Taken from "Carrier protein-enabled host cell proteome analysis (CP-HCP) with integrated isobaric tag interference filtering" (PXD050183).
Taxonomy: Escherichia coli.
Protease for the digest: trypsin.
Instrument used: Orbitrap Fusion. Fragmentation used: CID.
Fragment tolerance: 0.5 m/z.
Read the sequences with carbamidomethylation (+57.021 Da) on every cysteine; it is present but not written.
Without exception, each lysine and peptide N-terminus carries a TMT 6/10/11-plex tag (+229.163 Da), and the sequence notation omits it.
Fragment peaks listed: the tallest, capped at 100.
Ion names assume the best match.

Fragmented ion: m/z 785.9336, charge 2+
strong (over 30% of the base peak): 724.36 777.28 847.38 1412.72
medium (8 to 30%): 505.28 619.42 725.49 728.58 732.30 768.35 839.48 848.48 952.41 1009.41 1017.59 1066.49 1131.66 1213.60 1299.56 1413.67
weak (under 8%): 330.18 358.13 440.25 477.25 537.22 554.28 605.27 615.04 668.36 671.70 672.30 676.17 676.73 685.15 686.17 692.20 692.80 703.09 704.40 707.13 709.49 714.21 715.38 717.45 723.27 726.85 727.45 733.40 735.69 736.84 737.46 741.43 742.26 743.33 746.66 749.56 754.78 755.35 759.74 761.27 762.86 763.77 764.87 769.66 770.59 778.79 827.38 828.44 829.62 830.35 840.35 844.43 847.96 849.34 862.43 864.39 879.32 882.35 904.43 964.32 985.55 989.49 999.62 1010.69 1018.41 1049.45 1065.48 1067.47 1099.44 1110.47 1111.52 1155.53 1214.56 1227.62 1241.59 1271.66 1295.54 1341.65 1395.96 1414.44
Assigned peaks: a1+ = 330.18, b1+ = 358.13, y4+ = 440.25, a2+ = 477.25, b2+ = 505.28, y5-NH3+ = 537.22, y5+ = 554.28, b3+ = 619.42, a4+ = 704.40, b4-NH3+ = 715.38, y7+ = 724.36, y7+ isotope = 725.49, b4+ = 732.30, b4+ isotope = 733.40, precursor-H2O++ = 777.28, b5-NH3+ = 830.35, y8+ = 839.48, y8+ isotope = 840.35, b5+ = 847.38, b6+ = 904.43, y9+ = 952.41, b7+ = 1017.59, b7+ isotope = 1018.41, y10-NH3+ = 1049.45, y10+ = 1066.49, y10+ isotope = 1067.47, b8+ = 1131.66, y11+ = 1213.60, y11+ isotope = 1214.56, b10+ = 1299.56
Peptide call: QFNLDGINPAPR, very strong
Mods: only the fixed ones
Mass error: +3.8 ppm
Cleavages seen: 9 of 11
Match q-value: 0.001
Source protein: Chaperone protein DnaK (dnaK, P0A6Z0)
Position in protein: 456-467
Taxon: Escherichia coli
Precursor neutral mass: 1569.853 Da
Termini: one end was not made by the enzyme